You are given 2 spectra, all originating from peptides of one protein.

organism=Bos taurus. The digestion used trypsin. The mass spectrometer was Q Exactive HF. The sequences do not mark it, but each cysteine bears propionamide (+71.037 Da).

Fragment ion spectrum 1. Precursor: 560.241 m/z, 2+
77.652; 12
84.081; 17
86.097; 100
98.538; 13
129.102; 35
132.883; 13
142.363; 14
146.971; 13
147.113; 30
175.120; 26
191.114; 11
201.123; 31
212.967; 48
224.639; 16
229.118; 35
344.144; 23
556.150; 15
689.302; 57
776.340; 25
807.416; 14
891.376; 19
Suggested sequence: LDDSPDQCR
Confidence: secure, 99%
Ion assignments: 175.120 y1, 689.302 y5, 776.340 y6, 891.376 y7, 229.118 b2, 344.144 b3, 201.123 a2, 86.097 imm(L/I)

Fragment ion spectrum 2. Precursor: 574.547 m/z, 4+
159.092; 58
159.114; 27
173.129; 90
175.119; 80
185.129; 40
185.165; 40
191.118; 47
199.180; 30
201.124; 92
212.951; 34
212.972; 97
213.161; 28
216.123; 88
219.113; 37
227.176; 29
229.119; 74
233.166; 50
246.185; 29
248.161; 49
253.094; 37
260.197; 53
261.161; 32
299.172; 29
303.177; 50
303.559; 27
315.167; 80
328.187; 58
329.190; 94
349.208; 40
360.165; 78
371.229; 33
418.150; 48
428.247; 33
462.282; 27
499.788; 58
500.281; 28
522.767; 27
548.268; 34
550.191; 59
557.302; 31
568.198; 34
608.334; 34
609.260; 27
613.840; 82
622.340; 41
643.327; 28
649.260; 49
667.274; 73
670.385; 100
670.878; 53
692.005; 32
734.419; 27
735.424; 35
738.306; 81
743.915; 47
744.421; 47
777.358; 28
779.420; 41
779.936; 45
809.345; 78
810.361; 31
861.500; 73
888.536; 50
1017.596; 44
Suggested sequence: EGHEDVAAFLLDHGASLAITTK
Confidence: secure, 99%
Ion assignments: 248.161 y2, 349.208 y3, 861.500 y9, 499.788 y10²⁺, 557.302 y11²⁺, 613.840 y12²⁺, 670.385 y13²⁺, 743.915 y14²⁺, 779.420 y15²⁺, 568.198 b5, 667.274 b6, 738.306 b7, 809.345 b8, 550.191 b5-H2O, 649.260 b6-H2O, 744.421 y14²⁺ iso1

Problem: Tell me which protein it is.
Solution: Ankyrin 3 (ANK3, A0AAA9RXF1).